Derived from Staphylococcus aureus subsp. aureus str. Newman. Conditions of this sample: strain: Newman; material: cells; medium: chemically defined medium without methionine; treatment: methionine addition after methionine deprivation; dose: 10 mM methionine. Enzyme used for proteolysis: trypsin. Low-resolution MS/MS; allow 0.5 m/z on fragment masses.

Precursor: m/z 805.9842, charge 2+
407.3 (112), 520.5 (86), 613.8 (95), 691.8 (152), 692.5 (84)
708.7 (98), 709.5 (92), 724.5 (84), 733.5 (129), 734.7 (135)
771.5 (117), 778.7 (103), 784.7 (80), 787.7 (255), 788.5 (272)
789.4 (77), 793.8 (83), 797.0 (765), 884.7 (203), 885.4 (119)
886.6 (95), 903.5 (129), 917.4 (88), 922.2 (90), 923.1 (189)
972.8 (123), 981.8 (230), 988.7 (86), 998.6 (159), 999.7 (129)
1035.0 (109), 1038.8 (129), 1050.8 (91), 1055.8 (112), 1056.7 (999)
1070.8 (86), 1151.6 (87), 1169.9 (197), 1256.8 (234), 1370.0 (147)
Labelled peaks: 1056.7 y9, 797.0 parent-H2O 2+, 1256.8 y11, 884.7 y7, 1169.9 y10, 1370.0 y12, 999.7 y8, 1038.8 y9-H2O, 771.5 y6, 1050.8 b10-NH3
Candidates:
  QLLSIGDLNLYLLK[+8.0142] 0.99
Modifications: a heavy SILAC label on K14
Calculated mass: 1609.9534 Da
Share of listed intensity explained: 45%
Cleavages seen: 7 of 13
Protein match: Phage protein (CNH36_05710, A0A2W2Z312)
Location: 20-33
Organism: Staphylococcus aureus